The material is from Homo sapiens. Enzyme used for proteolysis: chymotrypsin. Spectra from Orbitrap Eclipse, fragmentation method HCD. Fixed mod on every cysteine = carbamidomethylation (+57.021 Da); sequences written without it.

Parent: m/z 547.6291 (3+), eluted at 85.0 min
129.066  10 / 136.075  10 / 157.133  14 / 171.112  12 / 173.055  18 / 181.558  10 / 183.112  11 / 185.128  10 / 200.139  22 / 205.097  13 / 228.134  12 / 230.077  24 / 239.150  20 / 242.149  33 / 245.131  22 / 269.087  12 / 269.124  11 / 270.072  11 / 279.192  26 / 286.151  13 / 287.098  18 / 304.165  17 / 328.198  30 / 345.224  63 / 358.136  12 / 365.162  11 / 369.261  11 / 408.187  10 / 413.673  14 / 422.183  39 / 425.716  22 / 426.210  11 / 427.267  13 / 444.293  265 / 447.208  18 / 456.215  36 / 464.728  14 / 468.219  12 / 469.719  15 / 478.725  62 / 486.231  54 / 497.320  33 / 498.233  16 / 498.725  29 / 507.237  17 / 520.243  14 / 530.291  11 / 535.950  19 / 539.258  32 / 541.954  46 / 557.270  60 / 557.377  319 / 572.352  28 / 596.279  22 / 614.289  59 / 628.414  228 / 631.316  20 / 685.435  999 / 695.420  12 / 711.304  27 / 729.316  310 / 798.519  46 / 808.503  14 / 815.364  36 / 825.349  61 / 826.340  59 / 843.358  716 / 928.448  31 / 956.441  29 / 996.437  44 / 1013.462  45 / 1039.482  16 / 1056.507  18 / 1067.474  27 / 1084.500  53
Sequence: ERAEAGDNLGALVRGL (confidence 0.99)
Calculated monoisotopic mass: 1639.8642 Da | Cleavages seen: 11 of 15 | Protein match: Elongation factor Tu, mitochondrial (TUFM, P49411) | Residues: 317-332 | Species: Homo sapiens | Precursor neutral mass: 1639.865 Da
Assigned peaks: 345.224 is y3 | 444.293 is y4 | 557.377 is y5 | 279.192 is y5^2 | 628.414 is y6 | 685.435 is y7 | 798.519 is y8 | 286.151 is b2 | 486.231 is b4 | 557.270 is b5 | 614.289 is b6 | 729.316 is b7 | 365.162 is b7^2 | 843.358 is b8 | 422.183 is b8^2 | 956.441 is b9 | 478.725 is b9^2 | 1013.462 is b10 | 507.237 is b10^2 | 1084.500 is b11 | 171.112 is y2-H2O | 328.198 is y3-NH3 | 427.267 is y4-NH3 | 269.124 is b2-NH3 | 468.219 is b4-H2O | 539.258 is b5-H2O | 596.279 is b6-H2O | 711.304 is b7-H2O | 825.349 is b8-H2O | 826.340 is b8-NH3 | 413.673 is b8-NH3^2 | 469.719 is b9-H2O^2 | 996.437 is b10-NH3 | 498.233 is b10-H2O^2 | 498.725 is b10-NH3^2 | 1067.474 is b11-NH3 | 815.364 is a8 | 928.448 is a9 | 1056.507 is a11 | 541.954 is prec-NH3^3 | 129.066 is internal-AG | 157.133 is internal-AL-CO | 173.055 is internal-GD | 185.128 is internal-AL | 200.139 is internal-NL-CO | 228.134 is internal-NL | 230.077 is internal-DN | 242.149 is internal-LGA | 287.098 is internal-GDN | 358.136 is internal-AGDN | 369.261 is internal-LVR